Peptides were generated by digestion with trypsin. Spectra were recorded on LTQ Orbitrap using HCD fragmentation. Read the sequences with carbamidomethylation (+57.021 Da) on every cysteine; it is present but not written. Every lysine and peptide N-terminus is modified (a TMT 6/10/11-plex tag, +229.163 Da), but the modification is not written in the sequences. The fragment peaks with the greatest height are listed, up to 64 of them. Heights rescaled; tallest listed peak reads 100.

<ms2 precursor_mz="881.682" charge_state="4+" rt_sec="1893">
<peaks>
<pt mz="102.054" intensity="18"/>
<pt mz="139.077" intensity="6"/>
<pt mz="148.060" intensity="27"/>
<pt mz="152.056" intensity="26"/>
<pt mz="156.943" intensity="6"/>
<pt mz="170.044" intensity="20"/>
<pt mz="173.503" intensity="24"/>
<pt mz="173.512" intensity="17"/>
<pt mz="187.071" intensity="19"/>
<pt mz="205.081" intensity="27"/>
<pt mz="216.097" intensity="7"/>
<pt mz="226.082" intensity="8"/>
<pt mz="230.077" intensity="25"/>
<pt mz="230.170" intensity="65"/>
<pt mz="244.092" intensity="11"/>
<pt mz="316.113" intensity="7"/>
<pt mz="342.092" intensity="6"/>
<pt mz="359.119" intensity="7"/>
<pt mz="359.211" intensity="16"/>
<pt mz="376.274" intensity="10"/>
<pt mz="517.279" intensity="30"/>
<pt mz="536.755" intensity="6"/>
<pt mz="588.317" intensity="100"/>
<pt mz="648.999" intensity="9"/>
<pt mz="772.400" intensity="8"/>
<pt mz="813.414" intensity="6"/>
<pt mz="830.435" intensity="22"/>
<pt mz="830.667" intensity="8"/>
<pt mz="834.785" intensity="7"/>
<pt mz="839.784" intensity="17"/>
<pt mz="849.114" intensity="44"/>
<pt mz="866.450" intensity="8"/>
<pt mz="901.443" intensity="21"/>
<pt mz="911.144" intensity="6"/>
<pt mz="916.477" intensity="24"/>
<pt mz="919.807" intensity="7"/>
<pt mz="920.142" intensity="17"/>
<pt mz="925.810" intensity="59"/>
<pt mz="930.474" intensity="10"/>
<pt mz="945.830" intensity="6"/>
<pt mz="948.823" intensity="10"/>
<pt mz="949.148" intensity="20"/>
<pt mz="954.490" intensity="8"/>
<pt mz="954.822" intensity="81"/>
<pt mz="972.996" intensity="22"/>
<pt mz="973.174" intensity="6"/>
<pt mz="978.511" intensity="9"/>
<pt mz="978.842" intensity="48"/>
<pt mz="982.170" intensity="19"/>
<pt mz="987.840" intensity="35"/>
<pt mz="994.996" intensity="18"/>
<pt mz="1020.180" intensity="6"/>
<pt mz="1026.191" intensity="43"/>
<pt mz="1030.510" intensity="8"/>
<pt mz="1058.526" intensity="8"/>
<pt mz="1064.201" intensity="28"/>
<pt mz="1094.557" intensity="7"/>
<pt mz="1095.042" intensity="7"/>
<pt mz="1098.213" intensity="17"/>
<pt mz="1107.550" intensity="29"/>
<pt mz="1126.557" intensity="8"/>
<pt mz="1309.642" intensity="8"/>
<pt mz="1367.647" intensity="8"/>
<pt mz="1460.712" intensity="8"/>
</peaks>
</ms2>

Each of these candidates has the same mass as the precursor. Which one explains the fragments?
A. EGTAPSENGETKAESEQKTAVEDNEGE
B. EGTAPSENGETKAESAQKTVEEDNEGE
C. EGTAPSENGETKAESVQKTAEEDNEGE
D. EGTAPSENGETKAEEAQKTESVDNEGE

EGTAPSENGETKAEEAQKTESVDNEGE, listed as D. Ion types: b and y; matched: 12 for A, 12 for B, 12 for C and 17 for D.

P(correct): 0.99
Peaks accounted for: 148.06 y1 +E, 205.08 y2 +G, 359.21 b1 +E, 517.28 b3 +GT, 588.32 b4 +A, 772.40 b6 +PS, 901.44 b7 +E, 830.44 b12²⁺, 930.47 b14²⁺ +AE, 995.00 b15²⁺ +E, 1030.51 b16²⁺ +A, 849.11 b18³⁺ +QK, 925.81 b20³⁺ +TE, 954.82 b21³⁺ +S, 987.84 b22³⁺ +V, 1026.19 b23³⁺ +D, 1064.20 b24³⁺ +N, 187.07 y2-H2O, 316.11 y3-H2O, 1367.65 y21-H2O²⁺, 216.10 internal EN-CO, 226.08 internal EN-H2O, 230.08 internal DN, 244.09 internal EN, 359.12 internal DNE, 102.05 immonium E, 230.17 cleaved tag